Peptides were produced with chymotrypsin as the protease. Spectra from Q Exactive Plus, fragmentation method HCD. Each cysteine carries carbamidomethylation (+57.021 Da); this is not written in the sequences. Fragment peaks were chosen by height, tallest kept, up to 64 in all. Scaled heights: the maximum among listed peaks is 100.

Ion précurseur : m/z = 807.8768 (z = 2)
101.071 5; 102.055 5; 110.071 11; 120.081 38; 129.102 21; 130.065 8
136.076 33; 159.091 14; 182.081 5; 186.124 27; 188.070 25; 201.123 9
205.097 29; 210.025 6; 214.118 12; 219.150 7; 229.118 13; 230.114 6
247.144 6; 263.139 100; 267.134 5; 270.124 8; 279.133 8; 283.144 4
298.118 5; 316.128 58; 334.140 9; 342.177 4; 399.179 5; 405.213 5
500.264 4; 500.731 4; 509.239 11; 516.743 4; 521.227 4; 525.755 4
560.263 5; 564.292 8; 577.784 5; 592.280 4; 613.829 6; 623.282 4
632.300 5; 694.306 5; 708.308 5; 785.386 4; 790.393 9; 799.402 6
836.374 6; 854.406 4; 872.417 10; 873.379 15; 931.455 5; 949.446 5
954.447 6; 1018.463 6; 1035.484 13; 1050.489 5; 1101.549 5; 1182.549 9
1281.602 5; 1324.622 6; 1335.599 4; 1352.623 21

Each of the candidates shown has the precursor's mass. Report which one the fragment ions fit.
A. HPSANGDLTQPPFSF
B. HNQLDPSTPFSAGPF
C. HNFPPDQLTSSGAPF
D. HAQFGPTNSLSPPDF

C, peptide HNFPPDQLTSSGAPF.

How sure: high, 95%
Peaks accounted for:
- 263.139: y2
- 120.081: immonium F
- 1352.623: b13
- 110.071: immonium H
- 836.374: b7
- 1324.622: a13
- 1281.602: b12
- 399.179: b3
- 101.071: immonium Q
- 1050.489: b9
- 560.263: b10-H2O(2+)
- 949.446: b8
- 931.455: b8-H2O
- 708.308: b6
- 632.300: b12-H2O(2+)
- 516.743: b9-H2O(2+)
- 525.755: b9(2+)
- 1335.599: b13-NH3
Looks chimeric with: NVQNKNSSYFVEW (2+), giving y1 205.097, b2 214.118, y2 334.140, b3 342.177, b7 785.386, b8 872.417, b9 1035.484, b10 1182.549